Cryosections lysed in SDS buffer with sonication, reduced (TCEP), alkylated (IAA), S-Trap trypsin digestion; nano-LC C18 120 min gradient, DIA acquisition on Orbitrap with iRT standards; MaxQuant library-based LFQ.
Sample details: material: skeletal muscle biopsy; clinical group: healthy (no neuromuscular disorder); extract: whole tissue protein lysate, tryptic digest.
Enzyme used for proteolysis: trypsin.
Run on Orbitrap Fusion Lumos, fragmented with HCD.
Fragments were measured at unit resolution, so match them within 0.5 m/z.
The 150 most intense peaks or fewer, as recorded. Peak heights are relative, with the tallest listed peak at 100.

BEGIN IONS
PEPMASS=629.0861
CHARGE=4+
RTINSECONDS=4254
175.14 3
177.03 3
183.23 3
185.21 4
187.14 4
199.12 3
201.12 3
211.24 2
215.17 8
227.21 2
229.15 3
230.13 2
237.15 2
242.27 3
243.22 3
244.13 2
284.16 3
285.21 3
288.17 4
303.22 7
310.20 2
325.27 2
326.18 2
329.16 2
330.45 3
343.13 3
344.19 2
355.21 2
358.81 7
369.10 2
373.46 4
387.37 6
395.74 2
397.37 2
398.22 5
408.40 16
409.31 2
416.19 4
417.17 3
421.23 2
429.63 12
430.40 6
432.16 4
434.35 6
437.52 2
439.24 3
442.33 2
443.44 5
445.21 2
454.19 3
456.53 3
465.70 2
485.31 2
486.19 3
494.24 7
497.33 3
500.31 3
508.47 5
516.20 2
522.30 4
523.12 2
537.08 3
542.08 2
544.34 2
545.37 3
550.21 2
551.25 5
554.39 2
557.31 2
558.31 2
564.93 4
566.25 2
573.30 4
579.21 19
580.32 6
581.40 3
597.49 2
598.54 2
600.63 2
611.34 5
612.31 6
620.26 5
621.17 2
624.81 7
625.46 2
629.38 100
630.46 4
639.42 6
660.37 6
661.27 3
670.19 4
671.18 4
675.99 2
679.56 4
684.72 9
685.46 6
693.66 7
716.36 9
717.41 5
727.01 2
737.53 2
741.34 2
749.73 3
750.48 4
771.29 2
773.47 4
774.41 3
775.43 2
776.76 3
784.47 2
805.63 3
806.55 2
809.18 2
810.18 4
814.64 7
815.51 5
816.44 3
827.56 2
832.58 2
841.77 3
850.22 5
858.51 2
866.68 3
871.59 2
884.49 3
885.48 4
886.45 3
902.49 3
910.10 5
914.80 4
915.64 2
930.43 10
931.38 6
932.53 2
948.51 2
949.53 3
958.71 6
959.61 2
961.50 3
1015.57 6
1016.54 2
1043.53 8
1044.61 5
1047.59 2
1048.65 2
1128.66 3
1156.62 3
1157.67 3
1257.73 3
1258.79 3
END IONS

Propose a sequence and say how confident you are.
RMEKDLLELQTLIDVHFEQR [high]

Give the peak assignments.
175.14 y1, 288.17 b2, 303.22 y2, 358.81 y5 2+, 387.37 b6 2+, 408.40 y6 2+, 432.16 y3, 508.47 b8 2+, 545.37 b4, 564.93 b9 2+, 579.21 y4, 580.32 y4 isotope, 624.81 parent-H2O 4+, 660.37 b5, 661.27 b5 isotope, 679.56 b11 2+, 684.72 y11-H2O 2+ or y11-NH3 2+, 693.66 y11 2+, 716.36 y5, 717.41 y5 isotope, 773.47 b6, 774.41 b6 isotope, 814.64 y13 2+, 850.22 b14 2+, 930.43 y7, 931.38 y7 isotope, 1015.57 b8, 1016.54 b8 isotope, 1043.53 y8, 1044.61 y8 isotope, 1128.66 b9, 1156.62 y9, 1257.73 y10, 1258.79 y10 isotope